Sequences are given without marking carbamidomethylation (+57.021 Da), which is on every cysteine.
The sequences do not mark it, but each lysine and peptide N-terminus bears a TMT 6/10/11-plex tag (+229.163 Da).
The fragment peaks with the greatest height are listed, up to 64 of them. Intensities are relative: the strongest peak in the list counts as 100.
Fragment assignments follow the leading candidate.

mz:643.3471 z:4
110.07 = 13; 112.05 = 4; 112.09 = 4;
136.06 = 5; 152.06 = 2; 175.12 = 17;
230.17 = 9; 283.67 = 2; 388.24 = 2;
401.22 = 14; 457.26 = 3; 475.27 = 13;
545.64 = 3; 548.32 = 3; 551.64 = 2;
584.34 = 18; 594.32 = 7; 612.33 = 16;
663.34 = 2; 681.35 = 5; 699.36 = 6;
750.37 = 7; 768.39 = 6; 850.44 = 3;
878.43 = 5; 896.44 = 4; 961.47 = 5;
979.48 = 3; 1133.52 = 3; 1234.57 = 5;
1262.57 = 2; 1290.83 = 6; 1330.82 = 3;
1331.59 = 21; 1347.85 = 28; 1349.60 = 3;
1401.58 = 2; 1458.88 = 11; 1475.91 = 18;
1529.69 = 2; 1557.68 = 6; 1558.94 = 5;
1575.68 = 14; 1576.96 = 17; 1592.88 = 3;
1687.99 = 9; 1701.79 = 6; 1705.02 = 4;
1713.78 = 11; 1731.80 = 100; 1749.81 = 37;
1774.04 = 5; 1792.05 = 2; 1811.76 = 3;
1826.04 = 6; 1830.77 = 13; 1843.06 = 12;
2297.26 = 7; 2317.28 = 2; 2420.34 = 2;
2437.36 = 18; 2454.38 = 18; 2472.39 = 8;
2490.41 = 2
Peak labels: 175.12 (y1 +R); 1290.83 (y8); 1347.85 (y9 +G); 1475.91 (y10 +Q); 1576.96 (y11 +T); 1705.02 (y12 +Q); 388.24 (b2 +AS); 475.27 (b3 +S); 612.33 (b4 +H); 699.36 (b5 +S); 1330.82 (y9-NH3); 1458.88 (y10-NH3); 1558.94 (y11-H2O); 1687.99 (y12-NH3); 1774.04 (y13-H3PO4); 457.26 (b3-H2O); 594.32 (b4-H2O); 681.35 (b5-H2O); 768.39 (b6-H3PO4); 896.44 (b7-H3PO4); 584.34 (a4); 110.07 (H immonium); 112.09 (R-NH3 immonium); 230.17 (tag ion)
Peptide: ASSHSS(ph)QTQGGGSVTKKR, probability 0.95
Modified residues: phosphorylation on S6
Calculated mass: 2569.3582 Da
Backbone bonds with an ion: 10 of 17
Protein match: Prelamin-A/C (LMNA, P02545)
Taxon: Homo sapiens
Residues whose order the peaks leave open: A1-S2, G11-K17

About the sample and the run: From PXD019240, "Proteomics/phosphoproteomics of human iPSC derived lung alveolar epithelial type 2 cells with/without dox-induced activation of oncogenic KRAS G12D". This one is from Homo sapiens. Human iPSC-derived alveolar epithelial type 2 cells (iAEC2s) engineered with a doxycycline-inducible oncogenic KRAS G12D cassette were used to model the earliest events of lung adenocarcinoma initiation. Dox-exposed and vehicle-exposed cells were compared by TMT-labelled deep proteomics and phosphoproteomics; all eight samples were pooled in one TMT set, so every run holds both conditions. Recorded for this sample: strain: iPSC line with NKX2-1 GFP and SFTPC tdTomato reporters; material: iPSC-derived alveolar epithelial type 2 cells; genotype: doxycycline-inducible KRAS G12D in AAVS1; extract: phosphopeptide enrichment; tmt mix: doxycycline vs vehicle. The proteins had been digested by trypsin. Instrument of acquisition: Q Exactive HF-X. These are deconvoluted peaks, so an ion of higher charge, the precursor included, can appear at its 1+ m/z.